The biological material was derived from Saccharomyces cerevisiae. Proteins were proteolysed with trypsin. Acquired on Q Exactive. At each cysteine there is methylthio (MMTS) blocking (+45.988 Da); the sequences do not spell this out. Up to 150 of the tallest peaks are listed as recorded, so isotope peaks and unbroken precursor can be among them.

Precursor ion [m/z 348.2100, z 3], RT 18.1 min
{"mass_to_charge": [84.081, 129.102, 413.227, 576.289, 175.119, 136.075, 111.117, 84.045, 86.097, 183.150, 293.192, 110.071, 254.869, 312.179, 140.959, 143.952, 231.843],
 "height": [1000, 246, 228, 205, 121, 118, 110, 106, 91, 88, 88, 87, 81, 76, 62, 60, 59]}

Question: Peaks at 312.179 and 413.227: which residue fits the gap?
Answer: The interval measures 101.048 and matches threonine (T), residue mass 101.048.

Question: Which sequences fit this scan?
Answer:
- KKPLYTHR [99%]

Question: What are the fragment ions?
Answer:
84.081  immonium K-NH3
86.097  immonium L/I
110.071  immonium H
129.102  b(2)^2+
136.075  immonium Y
175.119  y(1)
312.179  y(2)
413.227  y(3)
576.289  y(4)